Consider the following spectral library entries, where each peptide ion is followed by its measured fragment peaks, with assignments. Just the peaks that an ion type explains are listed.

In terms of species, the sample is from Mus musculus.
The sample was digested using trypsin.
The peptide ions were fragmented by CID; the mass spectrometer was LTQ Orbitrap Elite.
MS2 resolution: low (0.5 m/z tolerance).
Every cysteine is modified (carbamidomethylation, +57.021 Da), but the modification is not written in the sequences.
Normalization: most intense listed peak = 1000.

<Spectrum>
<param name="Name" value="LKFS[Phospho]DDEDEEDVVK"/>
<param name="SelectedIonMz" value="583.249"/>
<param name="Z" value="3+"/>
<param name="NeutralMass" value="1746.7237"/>
<mz_array>246.1 409.3 417.3 460.3 481.7 515.8 531.3 550.6 571.3 589.3 590.4 702.5 718.2 719.3 752.1 753.9 801.5 833.3 834.3 915.2 916.2 1030.4</mz_array>
<intensity_array>52 253 235 114 48 432 423 1000 494 159 64 118 278 69 205 223 255 230 73 156 52 54</intensity_array>
<label>"y2" "b7-98^2" "y7^2" "y4" "y8^2" "b8^2" "b9-98^2" "precursor-98^3" "b9-18^2 or y5-18" "y5" "y5 isotope" "b11^2" "y6" "y6 isotope" "b12^2" "y12^2" "b13^2" "y7" "y7 isotope" "b7" "b7 isotope" "b8"</label>
</Spectrum>
Est. probability: 99%

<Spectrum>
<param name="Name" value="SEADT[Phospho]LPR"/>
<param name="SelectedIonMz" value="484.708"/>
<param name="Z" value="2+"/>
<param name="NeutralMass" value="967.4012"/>
<mz_array>189.0 216.9 272.0 288.0 376.7 385.2 386.2 403.1 435.5 475.5 599.2 600.2 654.2 655.3 681.2 682.2 696.2 752.3 753.2</mz_array>
<intensity_array>99 301 212 78 173 86 23 61 1000 397 159 64 47 21 146 60 21 866 303</intensity_array>
<label>"a2" "b2" "y2" "b3" "y6^2" "y3" "y3 isotope" "b4" "precursor-98^2" "precursor-18^2" "b6-98" "b6-98 isotope" "y6-98" "y6-98 isotope" "y5" "y5 isotope" "b7-98" "y6" "y6 isotope"</label>
</Spectrum>
Est. probability: 99%